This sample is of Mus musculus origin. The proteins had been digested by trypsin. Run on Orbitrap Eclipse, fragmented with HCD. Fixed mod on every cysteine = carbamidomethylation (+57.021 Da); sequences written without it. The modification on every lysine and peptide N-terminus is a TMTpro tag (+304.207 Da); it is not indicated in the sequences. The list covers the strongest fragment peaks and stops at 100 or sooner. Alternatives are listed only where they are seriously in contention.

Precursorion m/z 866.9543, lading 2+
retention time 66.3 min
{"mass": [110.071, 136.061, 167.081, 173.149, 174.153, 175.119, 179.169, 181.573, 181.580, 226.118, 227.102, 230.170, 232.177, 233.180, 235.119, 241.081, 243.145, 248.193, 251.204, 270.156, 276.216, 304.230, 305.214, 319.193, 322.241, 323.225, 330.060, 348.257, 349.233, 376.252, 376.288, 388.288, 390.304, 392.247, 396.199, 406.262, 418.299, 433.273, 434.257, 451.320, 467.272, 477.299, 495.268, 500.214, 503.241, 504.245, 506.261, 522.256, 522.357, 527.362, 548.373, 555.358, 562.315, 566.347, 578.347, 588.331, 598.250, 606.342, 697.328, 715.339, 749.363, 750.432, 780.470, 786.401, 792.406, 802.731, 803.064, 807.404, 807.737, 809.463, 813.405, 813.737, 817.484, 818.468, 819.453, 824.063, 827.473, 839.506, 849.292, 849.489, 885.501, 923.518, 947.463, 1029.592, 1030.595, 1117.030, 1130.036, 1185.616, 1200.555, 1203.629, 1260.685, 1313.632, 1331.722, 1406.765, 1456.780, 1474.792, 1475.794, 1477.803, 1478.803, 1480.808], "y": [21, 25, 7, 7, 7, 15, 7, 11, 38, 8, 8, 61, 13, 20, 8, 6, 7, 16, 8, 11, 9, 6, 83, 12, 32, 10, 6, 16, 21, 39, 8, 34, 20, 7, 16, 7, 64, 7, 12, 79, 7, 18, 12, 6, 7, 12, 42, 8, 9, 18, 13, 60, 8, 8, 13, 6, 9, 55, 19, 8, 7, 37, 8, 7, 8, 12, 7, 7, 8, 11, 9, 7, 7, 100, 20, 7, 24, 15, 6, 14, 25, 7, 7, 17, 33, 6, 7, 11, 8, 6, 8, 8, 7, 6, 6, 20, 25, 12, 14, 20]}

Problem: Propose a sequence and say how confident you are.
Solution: ATEPLS[+79.9663]PSDK, 99%

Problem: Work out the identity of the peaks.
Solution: 305.214 -> tag ion | 348.257 -> a1 | 376.252 -> b1 | 451.320 -> y1 | 477.299 -> b2 | 566.347 -> y2 | 578.347 -> a3 | 588.331 -> b3-18 | 606.342 -> b3 | 750.432 -> y4 | 819.453 -> y5-98 | 885.501 -> b6-98 | 1029.592 -> y7-98